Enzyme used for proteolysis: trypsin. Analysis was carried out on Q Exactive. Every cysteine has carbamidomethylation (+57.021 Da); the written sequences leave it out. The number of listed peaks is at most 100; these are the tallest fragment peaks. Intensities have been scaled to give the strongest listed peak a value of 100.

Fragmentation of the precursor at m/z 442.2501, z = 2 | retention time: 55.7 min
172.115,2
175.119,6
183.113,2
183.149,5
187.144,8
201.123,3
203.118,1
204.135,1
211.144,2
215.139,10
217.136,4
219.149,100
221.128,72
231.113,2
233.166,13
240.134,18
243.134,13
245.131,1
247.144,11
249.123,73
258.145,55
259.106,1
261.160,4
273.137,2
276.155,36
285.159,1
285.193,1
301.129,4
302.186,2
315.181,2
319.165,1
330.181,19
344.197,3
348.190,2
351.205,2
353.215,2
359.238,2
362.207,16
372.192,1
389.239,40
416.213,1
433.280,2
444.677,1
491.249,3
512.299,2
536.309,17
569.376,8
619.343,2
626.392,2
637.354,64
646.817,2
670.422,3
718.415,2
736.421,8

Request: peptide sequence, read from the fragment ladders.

Neutral mass 882.486 Da (precursor m/z 442.2501, 2+).

y-ion ladder, read starting at the C-terminus, from H2O plus a proton (19.018):
y2 276.155: +257.137 = perhaps E + K, or R + T (order unknown)
y3 389.239: +113.084 = L/I
y4 536.309: +147.070 = F
y5 637.354: +101.045 = T
y6 736.421: +99.067 = V
Step from the last y ion to MH+: 147.07 = F

From the N-terminus, the b series, with one proton (1.007) as its origin:
b2 247.144: +246.137 = perhaps F + V (order unknown)
b3 348.190: +101.046 = T

Sequence with mass gaps: FVTFL{257.137}. Leu and Ile weigh the same, so both are written L.

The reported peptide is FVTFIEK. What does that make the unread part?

EK weighs 257.138, for the gap of 257.137.
Peptide mass: 882.485 Da (calculated).

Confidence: fairly confident, 95%
Assigned peaks:
- 183.113: internal VT-H2O
- 201.123: internal VT
- 215.139: internal IE-CO
- 219.149: a2
- 221.128: internal TF-CO
- 231.113: internal TF-H2O
- 233.166: internal FI-CO
- 243.134: internal IE
- 247.144: b2
- 249.123: internal TF
- 258.145: y2-H2O
- 261.160: internal FI
- 276.155: y2
- 330.181: b3-H2O
- 344.197: internal TFI-H2O
- 348.190: b3
- 362.207: internal TFI
- 389.239: y3
- 491.249: internal TFIE
- 536.309: y4
- 619.343: y5-H2O
- 637.354: y5
- 718.415: y6-H2O
- 736.421: y6